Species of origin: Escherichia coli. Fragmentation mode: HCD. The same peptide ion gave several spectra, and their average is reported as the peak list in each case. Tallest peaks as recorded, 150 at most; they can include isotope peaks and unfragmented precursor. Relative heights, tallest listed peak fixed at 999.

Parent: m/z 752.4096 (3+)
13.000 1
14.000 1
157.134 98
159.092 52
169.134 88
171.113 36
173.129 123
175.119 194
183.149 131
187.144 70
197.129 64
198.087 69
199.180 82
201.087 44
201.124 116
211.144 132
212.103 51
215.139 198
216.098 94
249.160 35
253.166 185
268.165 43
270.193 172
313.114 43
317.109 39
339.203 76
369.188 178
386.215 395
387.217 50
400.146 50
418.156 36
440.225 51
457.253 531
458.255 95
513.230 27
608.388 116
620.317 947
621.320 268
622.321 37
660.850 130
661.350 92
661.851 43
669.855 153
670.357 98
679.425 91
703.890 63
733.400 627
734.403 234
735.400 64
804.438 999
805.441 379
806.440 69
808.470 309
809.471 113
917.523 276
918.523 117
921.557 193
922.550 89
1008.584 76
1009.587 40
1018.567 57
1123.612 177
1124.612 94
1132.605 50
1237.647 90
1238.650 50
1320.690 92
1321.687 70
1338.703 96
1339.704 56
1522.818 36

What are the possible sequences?
IRPLQAELSDNTLALYAPNR
Assignment confidence: very strong
Other contenders: none found

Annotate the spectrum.
175.119  y(1)
386.215  y(3)
457.253  y(4)
620.317  y(5)
733.400  y(6)
804.438  y(7)
917.523  y(8)
1018.567  y(9)
1132.605  y(10)
270.193  b(2)
608.388  b(5)
679.425  b(6)
808.470  b(7)
921.557  b(8)
1008.584  b(9)
1123.612  b(10)
1237.647  b(11)
1338.703  b(12)
669.855  b(12)²⁺
1522.818  b(14)
369.188  y(3)-NH3
440.225  y(4)-NH3
253.166  b(2)-NH3
1320.690  b(12)-H2O
660.850  b(12)-H2O²⁺
173.129  int LS-CO
183.149  int PL-CO
187.144  int TL-CO
197.129  int TL-H2O
198.087  int NT-H2O
201.087  int AE
201.124  int LS
211.144  int PL
212.103  int PN
215.139  int TL
216.098  int NT
317.109  int SDN
339.203  int PLQ
418.156  int SDNT
387.217  y(3) isotope
458.255  y(4) isotope
621.320  y(5) isotope
622.321  y(5) 2nd isotope
661.350  b(12)-H2O²⁺ isotope
661.851  b(12)-H2O²⁺ 2nd isotope
670.357  b(12)²⁺ isotope
734.403  y(6) isotope
735.400  y(6) 2nd isotope
805.441  y(7) isotope
806.440  y(7) 2nd isotope
809.471  b(7) isotope
918.523  y(8) isotope
922.550  b(8) isotope
1009.587  b(9) isotope
1124.612  b(10) isotope
1238.650  b(11) isotope
1321.687  b(12)-H2O isotope
1339.704  b(12) isotope

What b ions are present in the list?
b2, b5, b6, b7, b8, b9, b10, b11, b12 and b14.

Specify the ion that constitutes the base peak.
That's y(7) at m/z 804.438, in other words the last 7 residues (ALYAPNR), charge 1+.